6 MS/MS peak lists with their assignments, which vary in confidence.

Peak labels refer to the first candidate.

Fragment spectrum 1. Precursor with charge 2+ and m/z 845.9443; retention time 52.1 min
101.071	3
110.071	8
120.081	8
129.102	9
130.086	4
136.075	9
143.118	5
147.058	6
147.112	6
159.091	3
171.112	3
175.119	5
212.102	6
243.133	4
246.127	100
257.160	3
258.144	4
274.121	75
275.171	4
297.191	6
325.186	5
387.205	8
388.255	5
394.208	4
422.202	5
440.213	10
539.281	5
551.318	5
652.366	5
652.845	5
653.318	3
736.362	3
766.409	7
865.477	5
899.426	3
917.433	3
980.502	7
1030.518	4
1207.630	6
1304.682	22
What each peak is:
ion	m/z
y1 +K	147.112
y2 +Q	275.171
y3 +L	388.255
y4 +Y	551.318
y5 +T	652.366
y6 +N	766.409
y7 +V	865.477
y8 +D	980.502
y11 +GGI	1207.630
y12 +P	1304.682
y12++	652.845
b2 +(carb)-MV	274.121
b3 +I	387.205
y1-H2O	129.102
y1-NH3	130.086
y2-H2O	257.160
y2-NH3	258.144
a1	147.058
a2	246.127
GI-CO internal	143.118
GI internal	171.112
PGG internal	212.102
IPGG internal	325.186
PGGID internal	440.213
PGGIDV internal	539.281
immonium Q	101.071
immonium Y	136.075
Peptide call: (carb)-MVIPGGIDVNTYLQK
Match probability: 0.99
Competing matches: none found

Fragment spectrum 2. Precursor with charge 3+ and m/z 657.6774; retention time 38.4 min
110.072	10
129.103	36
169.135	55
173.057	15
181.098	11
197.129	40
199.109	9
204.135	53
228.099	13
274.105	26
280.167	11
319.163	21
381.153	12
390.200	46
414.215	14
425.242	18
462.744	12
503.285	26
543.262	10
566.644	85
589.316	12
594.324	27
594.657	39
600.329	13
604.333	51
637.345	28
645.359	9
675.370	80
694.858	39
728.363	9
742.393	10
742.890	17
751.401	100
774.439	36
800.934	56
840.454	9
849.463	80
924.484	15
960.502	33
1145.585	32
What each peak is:
ion	m/z
y2 +GK	204.135
y3 +N(deam)	319.163
y4 +A	390.200
y5 +I	503.285
y6 +T	604.333
y7 +A	675.370
y8 +V	774.439
y10 +GE	960.502
y12 +GQ	1145.585
y13++ +K	637.345
y14++ +D	694.858
y15++ +L	751.401
y16++ +V	800.934
y17++ +P	849.463
y17+++	566.644
y18+++ +T	600.329
b2 +GD	173.057
b3 +T	274.105
y1-H2O	129.103
y15-H2O++	742.393
y15-NH3++	742.890
y17-H2O++	840.454
PV-CO internal	169.135
TP-H2O internal	181.098
PV internal	197.129
TP internal	199.109
PVLD internal	425.242
Peptide call: GDTPVLDKGQGEVATIAN(deam)GK
Match probability: 0.99
Competing matches: none found

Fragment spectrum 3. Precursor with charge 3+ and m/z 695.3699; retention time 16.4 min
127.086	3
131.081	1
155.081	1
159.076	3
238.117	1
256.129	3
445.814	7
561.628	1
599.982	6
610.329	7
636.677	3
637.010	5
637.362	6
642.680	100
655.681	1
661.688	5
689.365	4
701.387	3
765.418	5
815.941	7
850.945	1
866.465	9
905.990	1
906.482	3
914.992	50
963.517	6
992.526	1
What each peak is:
ion	m/z
y13++	637.362
y14++ +Q	701.387
y15++ +Q	765.418
y16++ +T	815.941
y17++ +T	866.465
y18++ +P	914.992
y18+++	610.329
y19++ +P	963.517
y19+++	642.680
y20+++ +G	661.688
b2 +TG	159.076
b3 +P	256.129
y10-NH3	906.482
y18-H2O++	905.990
b3-H2O	238.117
a2	131.081
prec-H2O+++	689.365
GP-CO internal	127.086
GP internal	155.081
Peptide call: TGPPTTQQPRPSGPGPAGRPK
Match probability: 0.90
Competing matches: none found

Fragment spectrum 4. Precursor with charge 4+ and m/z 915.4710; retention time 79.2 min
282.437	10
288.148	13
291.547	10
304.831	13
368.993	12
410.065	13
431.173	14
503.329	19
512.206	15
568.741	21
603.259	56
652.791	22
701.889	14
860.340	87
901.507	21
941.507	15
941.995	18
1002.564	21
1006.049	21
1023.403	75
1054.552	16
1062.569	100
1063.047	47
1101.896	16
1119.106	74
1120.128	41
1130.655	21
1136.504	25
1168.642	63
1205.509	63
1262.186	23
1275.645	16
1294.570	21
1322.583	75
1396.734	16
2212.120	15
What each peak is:
ion	m/z
y4	503.329
y8	901.507
y9 +T	1002.564
y10 +K	1130.655
y12 +HE	1396.734
y16++	941.507
y18++ +NQ	1062.569
y19++ +L	1119.106
y20++ +V	1168.642
b2 +RM	288.148
b7	860.340
b8 +Y	1023.403
b8++	512.206
b9 +L	1136.504
b9++	568.741
b11 +SV	1322.583
b10-H2O	1205.509
b10-H2O++	603.259
b11-H2O++	652.791
Peptide call: RMPC(cam)AEDYLSVVLNQLC(cam)VLHEKTPVSDRVTK selected as M+1
Match probability: 0.90
Competing matches: none found

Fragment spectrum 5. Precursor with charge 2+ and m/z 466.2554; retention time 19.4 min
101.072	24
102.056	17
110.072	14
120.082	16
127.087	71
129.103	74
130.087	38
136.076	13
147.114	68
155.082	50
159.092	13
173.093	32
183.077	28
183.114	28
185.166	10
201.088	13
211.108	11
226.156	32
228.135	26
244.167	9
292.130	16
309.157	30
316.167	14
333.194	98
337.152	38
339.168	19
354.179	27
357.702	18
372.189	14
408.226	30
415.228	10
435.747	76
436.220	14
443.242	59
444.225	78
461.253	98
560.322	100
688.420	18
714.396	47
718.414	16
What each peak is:
ion	m/z
y1 +K	147.114
y2 +W	333.194
y3 +Q	461.253
y4 +V	560.322
y5 +K	688.420
b3 +(carb)-EAK	372.189
y1-H2O	129.103
y1-NH3	130.087
y2-NH3	316.167
y3-H2O	443.242
y3-NH3	444.225
b3-H2O	354.179
VQ internal	228.135
immonium Q	101.072
immonium E	102.056
immonium W	159.092
Peptide call: (carb)-EAKVQWK
Match probability: 0.98
Competing matches: none found

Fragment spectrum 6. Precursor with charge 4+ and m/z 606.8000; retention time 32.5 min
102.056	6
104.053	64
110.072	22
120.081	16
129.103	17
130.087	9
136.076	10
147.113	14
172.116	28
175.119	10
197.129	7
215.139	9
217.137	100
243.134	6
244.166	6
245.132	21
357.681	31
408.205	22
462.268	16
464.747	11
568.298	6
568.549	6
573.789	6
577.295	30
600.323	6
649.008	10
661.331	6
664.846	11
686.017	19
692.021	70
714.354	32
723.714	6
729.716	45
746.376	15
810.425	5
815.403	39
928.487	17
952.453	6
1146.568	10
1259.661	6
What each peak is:
ion	m/z
y1 +R	175.119
y4 +SSI	462.268
y5 +D	577.295
y6 +H	714.354
y6++	357.681
y7 +T	815.403
y7++	408.205
y8 +L	928.487
y8++	464.747
y11++ +ASI	600.323
y12++ +E	664.846
y13++ +Y	746.376
y14++ +K	810.425
LT-H2O internal	197.129
LT internal	215.139
LE internal	243.134
immonium E	102.056
immonium M	104.053
immonium H	110.072
immonium Y	136.076
Peptide call: (ac)-MLEEIM(ox)KYEASILTHDSSIR
Match probability: 0.60
Competing matches: (ac)-M(ox)LEEIMKYEASILTHDSSIR, 0.40
Positional isomers that this scan does not fully resolve.

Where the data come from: The sample was prepared from Homo sapiens. The digesting enzyme was trypsin. Fragmented using HCD.